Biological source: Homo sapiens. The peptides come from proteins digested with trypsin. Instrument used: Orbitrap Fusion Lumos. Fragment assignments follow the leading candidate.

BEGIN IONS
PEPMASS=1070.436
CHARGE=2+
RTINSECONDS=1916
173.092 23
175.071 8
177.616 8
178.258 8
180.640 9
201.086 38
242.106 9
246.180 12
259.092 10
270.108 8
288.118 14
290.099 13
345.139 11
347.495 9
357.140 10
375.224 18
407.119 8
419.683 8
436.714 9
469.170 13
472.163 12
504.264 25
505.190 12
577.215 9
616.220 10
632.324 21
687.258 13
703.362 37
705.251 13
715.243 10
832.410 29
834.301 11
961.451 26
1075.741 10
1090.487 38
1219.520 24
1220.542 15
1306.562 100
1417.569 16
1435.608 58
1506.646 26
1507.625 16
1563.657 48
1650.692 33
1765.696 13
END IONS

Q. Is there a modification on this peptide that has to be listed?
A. The answer is no.

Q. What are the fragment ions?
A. 1306.562 y11; 1435.608 y12; 1563.657 y14; 1090.487 y9; 201.086 b2; 703.362 y6; 1650.692 y15; 832.410 y7; 1506.646 y13; 961.451 y8; 504.264 y4; 1219.520 y10; 173.092 a2; 632.324 y5; 375.224 y3; 1417.569 y12-H2O; 288.118 b3; 290.099 SSD internal; 687.258 b8-H2O; 1765.696 y16; 246.180 y2; 472.163 b5-H2O; 834.301 b9; 345.139 SGAE internal; 259.092 EE internal; 616.220 b7-H2O; 357.140 b4-H2O; 577.215 b6; 270.108 b3-H2O; 175.071 SS internal

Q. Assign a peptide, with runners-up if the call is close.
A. AESSDSGAESEEEEAQEEVK
Confidence in the match: high

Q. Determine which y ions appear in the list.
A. y2, y3, y4, y5, y6, y7, y8, y9, y10, y11, y12, y13, y14, y15 and y16.

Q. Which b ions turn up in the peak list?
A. b2, b3, b6 and b9.

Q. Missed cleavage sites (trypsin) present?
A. The peptide contains none.

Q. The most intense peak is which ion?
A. You are looking at y11 at m/z 1306.562, which corresponds to the last 11 residues (SEEEEAQEEVK), charge 1+.